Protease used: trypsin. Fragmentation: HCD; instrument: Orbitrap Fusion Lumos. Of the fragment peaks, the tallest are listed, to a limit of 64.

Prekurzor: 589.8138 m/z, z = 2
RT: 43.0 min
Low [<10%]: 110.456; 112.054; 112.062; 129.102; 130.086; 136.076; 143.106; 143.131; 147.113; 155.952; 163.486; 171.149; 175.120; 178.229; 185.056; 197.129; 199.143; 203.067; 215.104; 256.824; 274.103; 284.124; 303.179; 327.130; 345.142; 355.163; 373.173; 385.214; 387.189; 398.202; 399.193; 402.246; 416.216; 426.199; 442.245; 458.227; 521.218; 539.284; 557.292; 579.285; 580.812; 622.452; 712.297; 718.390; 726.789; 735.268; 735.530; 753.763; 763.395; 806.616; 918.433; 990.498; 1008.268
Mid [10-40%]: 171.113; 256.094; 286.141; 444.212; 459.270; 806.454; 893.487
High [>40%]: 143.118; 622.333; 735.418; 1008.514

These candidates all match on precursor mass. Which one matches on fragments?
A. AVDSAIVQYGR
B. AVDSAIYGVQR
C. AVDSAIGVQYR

Candidate B.

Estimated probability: 0.99
Peak annotations: 1008.514 [y9] | 622.333 [y5] | 735.418 [y6] | 143.118 [a2] | 459.270 [y4] | 893.487 [y8] | 806.454 [y7] | 171.113 [b2] | 286.141 [b3] | 444.212 [b5] | 256.094 [DSA-H2O internal] | 426.199 [b5-H2O] | 990.498 [y9-H2O] | 175.120 [y1] | 355.163 [b4-H2O] | 303.179 [y2] | 373.173 [b4] | 274.103 [DSA internal] | 387.189 [DSAI internal] | 402.246 [y3] | 203.067 [DS internal] | 557.292 [b6] | 416.216 [a5] | 580.812 [p-H2O 2+] | 136.076 [Imm-Y] | 215.104 [VD internal] | 718.390 [y6-NH3] | 185.056 [DS-H2O internal] | 539.284 [b6-H2O] | 442.245 [y4-NH3]